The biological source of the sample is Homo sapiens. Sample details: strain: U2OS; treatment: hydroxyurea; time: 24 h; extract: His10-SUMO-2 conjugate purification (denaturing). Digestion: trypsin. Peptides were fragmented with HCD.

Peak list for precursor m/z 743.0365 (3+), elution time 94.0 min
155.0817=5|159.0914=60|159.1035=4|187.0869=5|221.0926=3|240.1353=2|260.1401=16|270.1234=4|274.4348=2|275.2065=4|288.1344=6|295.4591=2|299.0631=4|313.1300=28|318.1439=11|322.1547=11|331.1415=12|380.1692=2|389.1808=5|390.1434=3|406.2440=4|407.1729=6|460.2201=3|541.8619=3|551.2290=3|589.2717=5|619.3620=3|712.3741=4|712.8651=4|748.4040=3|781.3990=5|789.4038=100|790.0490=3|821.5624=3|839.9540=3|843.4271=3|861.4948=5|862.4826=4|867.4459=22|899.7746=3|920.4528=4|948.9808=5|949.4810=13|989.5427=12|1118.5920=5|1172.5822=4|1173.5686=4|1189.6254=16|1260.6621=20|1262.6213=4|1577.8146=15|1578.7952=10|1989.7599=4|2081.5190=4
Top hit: (carb)-TWYGVPGYAAEQLENVMKK [high, 99%]
Mods: carbamylation on the N-terminus
Calculated monoisotopic mass: 2226.0779 Da
Precursor mass error: +4.4 ppm
Protein match: Lysine-specific demethylase 5B (KDM5B, Q9UGL1)
Location: 518-536
Species: Homo sapiens
Observed mass: 2226.088 Da
Residues whose order the peaks leave open: T1-W2, P6-G7, N15-V16
Matched peaks:
275.2065  y2 +KK
406.2440  y3 +M
619.3620  y5 +NV
748.4040  y6 +E
861.4948  y7 +L
989.5427  y8 +Q
1118.5920  y9 +E
1189.6254  y10 +A
1260.6621  y11 +A
712.3741  y12^2 +Y
1577.8146  y14 +PG
789.4038  y14^2
867.4459  y16^2 +GV
948.9808  y17^2 +Y
331.1415  b2 +(carb)-TW
551.2290  b4 +YG
1172.5822  y10-NH3
313.1300  b2-H2O
155.0817  internal-PG
221.0926  internal-YG
318.1439  internal-PGY
389.1808  internal-PGYA
407.1729  internal-WYG
460.2201  internal-PGYAA
159.0914  immonium W